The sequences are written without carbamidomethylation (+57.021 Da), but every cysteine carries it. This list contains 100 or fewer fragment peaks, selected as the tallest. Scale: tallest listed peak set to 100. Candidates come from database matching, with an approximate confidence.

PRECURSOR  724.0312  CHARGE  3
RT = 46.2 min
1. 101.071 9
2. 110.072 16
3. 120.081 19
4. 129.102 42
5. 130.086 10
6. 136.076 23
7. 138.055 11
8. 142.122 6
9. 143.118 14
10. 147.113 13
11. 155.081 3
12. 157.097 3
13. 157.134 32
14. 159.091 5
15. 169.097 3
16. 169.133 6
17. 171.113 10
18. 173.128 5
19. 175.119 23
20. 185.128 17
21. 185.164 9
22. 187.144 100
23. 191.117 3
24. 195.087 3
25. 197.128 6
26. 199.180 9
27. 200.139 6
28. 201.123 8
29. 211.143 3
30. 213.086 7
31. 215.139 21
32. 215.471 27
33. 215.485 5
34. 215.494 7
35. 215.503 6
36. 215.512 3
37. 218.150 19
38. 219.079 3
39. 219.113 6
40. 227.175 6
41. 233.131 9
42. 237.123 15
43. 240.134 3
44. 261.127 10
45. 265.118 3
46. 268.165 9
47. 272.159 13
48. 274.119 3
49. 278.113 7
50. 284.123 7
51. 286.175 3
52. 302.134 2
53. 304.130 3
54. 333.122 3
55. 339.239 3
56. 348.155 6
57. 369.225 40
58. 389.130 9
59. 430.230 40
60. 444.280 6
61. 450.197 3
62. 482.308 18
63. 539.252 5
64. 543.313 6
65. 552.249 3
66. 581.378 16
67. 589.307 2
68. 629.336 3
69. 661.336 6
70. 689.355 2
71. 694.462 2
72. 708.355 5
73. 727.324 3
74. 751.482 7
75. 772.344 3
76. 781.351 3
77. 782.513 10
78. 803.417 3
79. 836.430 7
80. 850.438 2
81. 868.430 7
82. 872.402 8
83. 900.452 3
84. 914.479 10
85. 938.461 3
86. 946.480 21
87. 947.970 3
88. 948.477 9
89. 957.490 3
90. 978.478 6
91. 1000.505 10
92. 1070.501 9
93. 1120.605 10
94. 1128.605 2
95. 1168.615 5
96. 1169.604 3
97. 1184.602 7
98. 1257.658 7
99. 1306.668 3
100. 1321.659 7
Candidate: TIGVM[Oxidation]TMVHGDNM[Oxidation]GLVLPPR
Conf.: 60%
Runners-up: TIGVMTM[Oxidation]VHGDNM[Oxidation]GLVLPPR (confidence 40%)
The site of the modification is ambiguous.
Protein's organism: Homo sapiens | Neutral mass: 2169.072 Da
Annotation (top candidate): 187.144 = a2; 369.225 = y3; 175.119 = y1; 215.139 = b2; 946.480 = y18-64(2+); 482.308 = y4; 581.378 = y5; 110.072 = imm H; 272.159 = b3; 1120.605 = y11-64; 751.482 = y7; 1184.602 = y11; 1321.659 = y12; 661.336 = y12(2+); 197.128 = b2-18; 978.478 = y18(2+); 304.130 = internal-GVM[Oxidation]; 629.336 = y12-64(2+); 694.462 = y6

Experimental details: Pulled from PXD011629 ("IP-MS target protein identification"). Sample conditions: material: SDS-PAGE gel band of immunoprecipitate; treatment: immunoprecipitation with monoclonal antibody; extract: antibody pull-down, in-gel digest. Digestion protease: trypsin. MS/MS fragmentation: HCD.